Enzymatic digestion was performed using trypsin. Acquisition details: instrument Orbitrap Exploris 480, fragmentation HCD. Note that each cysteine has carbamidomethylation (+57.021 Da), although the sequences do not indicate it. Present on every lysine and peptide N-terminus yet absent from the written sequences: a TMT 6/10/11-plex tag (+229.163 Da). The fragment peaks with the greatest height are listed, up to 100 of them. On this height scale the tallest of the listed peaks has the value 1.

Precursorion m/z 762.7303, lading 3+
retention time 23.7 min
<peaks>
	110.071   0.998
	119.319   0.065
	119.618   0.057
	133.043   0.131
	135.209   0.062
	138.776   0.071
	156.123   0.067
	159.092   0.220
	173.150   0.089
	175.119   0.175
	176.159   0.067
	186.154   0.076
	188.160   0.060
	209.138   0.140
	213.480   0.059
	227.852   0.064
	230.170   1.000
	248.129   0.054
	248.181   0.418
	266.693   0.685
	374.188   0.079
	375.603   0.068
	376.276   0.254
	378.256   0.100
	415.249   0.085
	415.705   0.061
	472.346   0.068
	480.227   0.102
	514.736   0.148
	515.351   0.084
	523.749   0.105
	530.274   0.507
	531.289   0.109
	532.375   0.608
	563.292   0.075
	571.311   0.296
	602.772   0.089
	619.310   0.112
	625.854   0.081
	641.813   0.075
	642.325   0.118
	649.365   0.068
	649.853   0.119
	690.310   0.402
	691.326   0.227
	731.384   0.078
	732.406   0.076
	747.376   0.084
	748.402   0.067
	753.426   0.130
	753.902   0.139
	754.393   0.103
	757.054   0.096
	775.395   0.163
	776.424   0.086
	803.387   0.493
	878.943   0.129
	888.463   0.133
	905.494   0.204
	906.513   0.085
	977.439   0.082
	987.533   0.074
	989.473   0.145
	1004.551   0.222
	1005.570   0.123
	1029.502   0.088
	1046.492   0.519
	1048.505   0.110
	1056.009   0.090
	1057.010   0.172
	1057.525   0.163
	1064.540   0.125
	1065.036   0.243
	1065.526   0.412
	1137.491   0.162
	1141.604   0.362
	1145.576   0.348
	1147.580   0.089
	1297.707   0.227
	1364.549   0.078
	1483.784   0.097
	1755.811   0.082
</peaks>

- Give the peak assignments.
  175.12 is y1 +R | 532.38 is y2 +K | 266.69 is y2^2 | 905.49 is y5 +EED | 1004.55 is y6 +V | 1141.60 is y7 +H | 571.31 is y7^2 | 1297.71 is y9 +GV | 649.37 is y9^2 | 1483.78 is y10 +W | 878.94 is y12^2 +CI | 415.25 is b2 +GQ | 530.27 is b3 +D | 690.31 is b4 +C | 803.39 is b5 +I | 989.47 is b6 +W | 1046.49 is b7 +G | 1145.58 is b8 +V | 641.81 is b9^2 +H | 515.35 is y2-NH3 | 888.46 is y5-NH3 | 987.53 is y6-NH3 | 775.40 is a5 | 757.05 is prec-NH3^3 | 110.07 is H immonium | 133.04 is C(cam) immonium | 159.09 is W immonium | 230.17 is whole tag

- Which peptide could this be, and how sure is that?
  GQDCIWGVHVEEDKR (99%)